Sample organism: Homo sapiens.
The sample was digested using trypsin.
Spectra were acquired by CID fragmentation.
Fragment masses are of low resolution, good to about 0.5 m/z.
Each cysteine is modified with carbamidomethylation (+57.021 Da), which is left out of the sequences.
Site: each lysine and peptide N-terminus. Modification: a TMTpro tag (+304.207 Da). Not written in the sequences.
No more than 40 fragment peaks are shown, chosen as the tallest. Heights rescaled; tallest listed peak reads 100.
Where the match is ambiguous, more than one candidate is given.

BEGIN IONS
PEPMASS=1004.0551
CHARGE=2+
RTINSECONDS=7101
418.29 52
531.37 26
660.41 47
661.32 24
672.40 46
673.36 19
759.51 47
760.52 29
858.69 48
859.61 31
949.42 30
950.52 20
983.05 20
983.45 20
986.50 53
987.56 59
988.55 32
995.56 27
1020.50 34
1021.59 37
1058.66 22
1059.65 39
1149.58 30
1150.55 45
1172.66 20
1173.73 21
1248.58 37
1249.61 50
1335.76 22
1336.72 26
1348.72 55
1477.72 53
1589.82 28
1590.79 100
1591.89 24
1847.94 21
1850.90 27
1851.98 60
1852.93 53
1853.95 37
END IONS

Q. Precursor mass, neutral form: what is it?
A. Neutral mass = 2 × (m/z − 1.00728) = 2006.096 Da.

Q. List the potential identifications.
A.
1. IIEVVEANYPETLGR: 0.99

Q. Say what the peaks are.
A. b1 = 418.29, b2 = 531.37, b3 = 660.41, b3 M+1 = 661.32, y6 = 672.40, y6 M+1 = 673.36, b4 = 759.51, b4 M+1 = 760.52, b5 = 858.69, b5 M+1 = 859.61, y8 = 949.42, y8 M+1 = 950.52, b6 = 987.56, b6 M+1 = 988.55, y9 = 1020.50, b7 = 1058.66, y10 = 1149.58, b8 = 1172.66, y11 = 1248.58, b9 = 1335.76, y14 = 1589.82

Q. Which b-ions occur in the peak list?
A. b1, b2, b3, b4, b5, b6, b7, b8 and b9.

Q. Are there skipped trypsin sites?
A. No missed cleavages.